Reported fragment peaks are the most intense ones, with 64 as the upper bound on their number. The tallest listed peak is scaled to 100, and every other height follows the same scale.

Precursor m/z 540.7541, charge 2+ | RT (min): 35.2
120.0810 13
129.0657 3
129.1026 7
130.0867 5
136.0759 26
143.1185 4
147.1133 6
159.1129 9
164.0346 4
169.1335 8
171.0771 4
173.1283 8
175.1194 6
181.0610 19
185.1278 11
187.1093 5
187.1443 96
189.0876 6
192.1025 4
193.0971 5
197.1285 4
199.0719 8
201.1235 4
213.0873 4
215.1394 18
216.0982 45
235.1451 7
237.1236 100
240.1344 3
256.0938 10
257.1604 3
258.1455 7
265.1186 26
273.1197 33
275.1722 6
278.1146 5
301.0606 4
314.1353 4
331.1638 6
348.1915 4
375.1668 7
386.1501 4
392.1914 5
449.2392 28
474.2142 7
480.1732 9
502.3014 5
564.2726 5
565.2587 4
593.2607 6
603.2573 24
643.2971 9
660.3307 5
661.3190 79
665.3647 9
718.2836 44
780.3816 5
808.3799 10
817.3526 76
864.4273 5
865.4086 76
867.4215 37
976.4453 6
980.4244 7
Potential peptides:
#1 SQGFPDTYR(+10.01) (firm)
Mass error: +2.3 ppm
Matched intensity: 35%
Cleavages seen: 6 of 8
Source protein: DNA (cytosine-5)-methyltransferase 1 (DNMT1, P26358)
Protein's organism: Homo sapiens
Ion assignments: 661.3190 y5, 865.4086 y7, 216.0982 b2, 273.1197 b3, 449.2392 y3, 136.0759 immonium Y, 120.0810 immonium F, 185.1278 y1, 256.0938 b3-NH3, 808.3799 y6, 199.0719 b2-NH3, 976.4453 y8-NH3, 331.1638 y5^2+, 314.1353 int. PDT, 348.1915 y2

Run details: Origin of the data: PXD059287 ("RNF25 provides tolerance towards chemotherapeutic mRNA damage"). The sample derives from Homo sapiens. Recorded for this sample: strain: HAP1; material: cells; dose: 5 µM; time: 4 hours; extract: diGly (ubiquitin remnant) peptide enrichment. The protease here was trypsin. Spectra were recorded on Q Exactive Plus using HCD fragmentation.